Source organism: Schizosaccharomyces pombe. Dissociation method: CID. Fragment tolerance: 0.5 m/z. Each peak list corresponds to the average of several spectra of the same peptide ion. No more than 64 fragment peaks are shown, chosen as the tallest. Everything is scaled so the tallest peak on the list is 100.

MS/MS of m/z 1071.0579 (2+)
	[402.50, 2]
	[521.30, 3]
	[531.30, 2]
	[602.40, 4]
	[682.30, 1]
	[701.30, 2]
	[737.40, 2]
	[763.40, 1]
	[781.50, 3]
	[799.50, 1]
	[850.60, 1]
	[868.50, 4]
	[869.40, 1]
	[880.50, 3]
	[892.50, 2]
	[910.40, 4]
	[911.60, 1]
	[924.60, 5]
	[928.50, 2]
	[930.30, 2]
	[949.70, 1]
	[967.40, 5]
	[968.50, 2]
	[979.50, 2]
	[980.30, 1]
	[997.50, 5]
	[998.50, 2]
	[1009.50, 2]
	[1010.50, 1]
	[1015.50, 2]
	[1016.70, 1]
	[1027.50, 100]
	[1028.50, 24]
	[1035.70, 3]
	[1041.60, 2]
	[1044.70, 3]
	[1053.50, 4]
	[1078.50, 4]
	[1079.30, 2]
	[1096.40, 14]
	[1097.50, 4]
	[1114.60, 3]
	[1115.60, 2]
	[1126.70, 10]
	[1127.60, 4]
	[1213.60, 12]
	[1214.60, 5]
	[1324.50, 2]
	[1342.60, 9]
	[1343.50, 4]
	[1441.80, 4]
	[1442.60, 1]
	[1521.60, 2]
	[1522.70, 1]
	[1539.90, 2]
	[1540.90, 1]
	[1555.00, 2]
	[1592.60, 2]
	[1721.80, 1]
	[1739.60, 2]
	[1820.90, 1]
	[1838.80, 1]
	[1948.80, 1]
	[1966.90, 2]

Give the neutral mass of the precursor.
Take the m/z, subtract 1.00728, multiply what remains by 2, and you get 2140.101 Da.

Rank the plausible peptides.
LGTVSELVESVPNDVAEVQR - 0.99

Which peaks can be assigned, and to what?
* 531.30 = y4
* 602.40 = y5
* 701.30 = y6
* 781.50 = b8-H2O
* 910.40 = b9-H2O
* 911.60 = b9-H2O isotope
* 928.50 = b9
* 997.50 = b10-H2O
* 998.50 = b10-H2O isotope
* 1009.50 = y9-H2O
* 1015.50 = b10
* 1027.50 = y9
* 1028.50 = y9 isotope
* 1096.40 = b11-H2O
* 1097.50 = b11-H2O isotope
* 1114.60 = b11
* 1115.60 = b11 isotope
* 1126.70 = y10
* 1127.60 = y10 isotope
* 1213.60 = y11
* 1214.60 = y11 isotope
* 1324.50 = y12-H2O
* 1342.60 = y12
* 1343.50 = y12 isotope
* 1441.80 = y13
* 1966.90 = b19

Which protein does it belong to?
Nucleoporin nup45 (nup45, Q09793), residues 267 to 286.

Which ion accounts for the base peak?
The annotation at m/z 1027.50 is y9, which stands for the last 9 residues (PNDVAEVQR), charge 1+.

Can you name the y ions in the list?
y4, y5, y6, y9, y10, y11, y12 and y13.

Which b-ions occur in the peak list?
b9, b10, b11 and b19.